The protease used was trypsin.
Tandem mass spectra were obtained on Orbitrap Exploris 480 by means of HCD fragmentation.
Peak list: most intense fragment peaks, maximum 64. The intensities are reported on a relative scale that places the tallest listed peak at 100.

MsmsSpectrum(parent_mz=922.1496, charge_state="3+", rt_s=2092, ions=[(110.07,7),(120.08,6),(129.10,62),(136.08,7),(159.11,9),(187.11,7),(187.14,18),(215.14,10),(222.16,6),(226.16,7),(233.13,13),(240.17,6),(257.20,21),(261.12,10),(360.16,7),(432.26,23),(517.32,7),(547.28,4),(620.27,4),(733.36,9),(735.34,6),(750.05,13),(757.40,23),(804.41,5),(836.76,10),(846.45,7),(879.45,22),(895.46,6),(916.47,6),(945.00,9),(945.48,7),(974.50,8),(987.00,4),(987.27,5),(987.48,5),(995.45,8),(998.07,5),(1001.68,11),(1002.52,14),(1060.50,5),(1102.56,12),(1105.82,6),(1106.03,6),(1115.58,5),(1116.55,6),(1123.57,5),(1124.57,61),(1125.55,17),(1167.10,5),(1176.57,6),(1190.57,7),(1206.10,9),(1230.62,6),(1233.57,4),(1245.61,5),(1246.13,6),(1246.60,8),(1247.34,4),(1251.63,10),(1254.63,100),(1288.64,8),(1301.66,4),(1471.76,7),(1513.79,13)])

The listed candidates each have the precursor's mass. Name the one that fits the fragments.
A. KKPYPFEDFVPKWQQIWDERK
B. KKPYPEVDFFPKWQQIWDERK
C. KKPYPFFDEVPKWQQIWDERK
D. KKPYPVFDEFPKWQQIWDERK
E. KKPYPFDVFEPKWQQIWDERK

E. Compare the matched b and y ions: 18 for A, 17 for B, 18 for C, 18 for D and 20 for E.

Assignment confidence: 0.99
Marked peaks:
1254.63	y19++
129.10	b2++
1124.57	y17++
757.40	y11++
432.26	y3
879.45	y20+++
257.20	b2
1002.52	y15++
233.13	int(PY-CO)
1513.79	y11
1102.56	y8
1251.63	b10
261.12	int(PY)
733.36	y5
945.00	y14++
1206.10	y18++
1288.64	y9
974.50	y7
226.16	int(KP)
136.08	imm(Y)
360.16	int(PFD)
846.45	y6
517.32	b4
240.17	b2-NH3
916.47	precursor-NH3+++
895.46	y13++
120.08	imm(F)
735.34	int(PFDVFE)
1245.61	y19-H2O++
804.41	y18+++
1115.58	y17-H2O++
1167.10	b18++
547.28	y4
620.27	int(PYPFD)